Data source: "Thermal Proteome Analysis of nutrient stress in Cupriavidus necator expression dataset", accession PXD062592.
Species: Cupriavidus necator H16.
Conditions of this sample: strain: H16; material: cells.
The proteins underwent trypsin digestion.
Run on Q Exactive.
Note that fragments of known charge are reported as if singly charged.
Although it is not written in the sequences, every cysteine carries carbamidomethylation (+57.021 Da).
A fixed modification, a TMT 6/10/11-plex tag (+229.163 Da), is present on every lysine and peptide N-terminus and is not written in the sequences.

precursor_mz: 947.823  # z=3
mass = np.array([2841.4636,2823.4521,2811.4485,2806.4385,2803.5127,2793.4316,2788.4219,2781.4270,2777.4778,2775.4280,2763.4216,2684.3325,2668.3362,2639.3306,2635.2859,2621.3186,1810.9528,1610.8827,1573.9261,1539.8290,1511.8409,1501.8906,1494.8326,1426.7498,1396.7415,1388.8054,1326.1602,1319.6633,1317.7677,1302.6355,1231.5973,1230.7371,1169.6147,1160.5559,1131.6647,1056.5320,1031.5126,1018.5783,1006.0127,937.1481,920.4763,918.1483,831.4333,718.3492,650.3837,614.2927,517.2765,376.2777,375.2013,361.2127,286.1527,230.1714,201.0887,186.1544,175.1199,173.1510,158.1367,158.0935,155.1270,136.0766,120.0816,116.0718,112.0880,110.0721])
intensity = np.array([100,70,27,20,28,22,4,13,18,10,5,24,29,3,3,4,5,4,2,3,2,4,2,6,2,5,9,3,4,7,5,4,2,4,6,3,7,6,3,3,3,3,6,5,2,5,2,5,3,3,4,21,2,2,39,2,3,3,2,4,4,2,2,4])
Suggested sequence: no confident match